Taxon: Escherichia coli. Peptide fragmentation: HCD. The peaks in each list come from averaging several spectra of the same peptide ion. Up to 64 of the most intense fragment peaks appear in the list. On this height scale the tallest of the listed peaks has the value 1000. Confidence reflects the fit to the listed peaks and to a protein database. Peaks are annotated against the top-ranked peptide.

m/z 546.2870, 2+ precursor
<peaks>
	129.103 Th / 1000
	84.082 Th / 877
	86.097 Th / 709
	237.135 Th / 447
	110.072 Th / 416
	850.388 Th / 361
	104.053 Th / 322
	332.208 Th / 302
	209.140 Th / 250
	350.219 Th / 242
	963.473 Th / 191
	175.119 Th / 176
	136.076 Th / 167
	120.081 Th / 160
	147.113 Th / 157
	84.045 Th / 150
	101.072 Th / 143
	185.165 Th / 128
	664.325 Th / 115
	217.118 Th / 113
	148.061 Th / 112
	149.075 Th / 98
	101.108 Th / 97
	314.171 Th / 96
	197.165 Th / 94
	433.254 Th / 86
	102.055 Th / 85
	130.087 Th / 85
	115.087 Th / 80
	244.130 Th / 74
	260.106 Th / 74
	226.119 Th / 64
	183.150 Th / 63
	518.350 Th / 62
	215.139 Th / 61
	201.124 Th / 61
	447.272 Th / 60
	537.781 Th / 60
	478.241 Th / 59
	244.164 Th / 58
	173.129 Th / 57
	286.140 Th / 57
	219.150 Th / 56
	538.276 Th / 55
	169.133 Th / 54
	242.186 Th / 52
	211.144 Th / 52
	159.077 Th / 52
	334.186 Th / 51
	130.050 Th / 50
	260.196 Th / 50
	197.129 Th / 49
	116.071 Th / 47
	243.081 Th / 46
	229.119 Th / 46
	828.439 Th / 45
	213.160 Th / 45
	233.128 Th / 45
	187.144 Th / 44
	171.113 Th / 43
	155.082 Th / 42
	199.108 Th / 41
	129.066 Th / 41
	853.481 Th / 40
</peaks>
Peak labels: 175.119 -> y1 +R, 478.241 -> y4 +AMT, 664.325 -> y5 +W, 850.388 -> y7 +GE, 963.473 -> y8 +L, 242.186 -> b2 +KL, 334.186 -> b6-H2O 2+, 101.108 -> a1, 84.045 -> E-H2O immonium, 84.082 -> K-NH3 immonium, 86.097 -> L/I immonium, 102.055 -> E immonium, 104.053 -> M immonium
Matches:
  KLGEWAMTR: 99%
Chemical formula: C48H78N14O13S | Explained intensity: 36% | Protein: ATP-dependent DNA helicase Rep (rep, P09980) | Protein positions: 420-428 | Species: Escherichia coli | Residues whose order the peaks leave open: G3-E4, A6-T8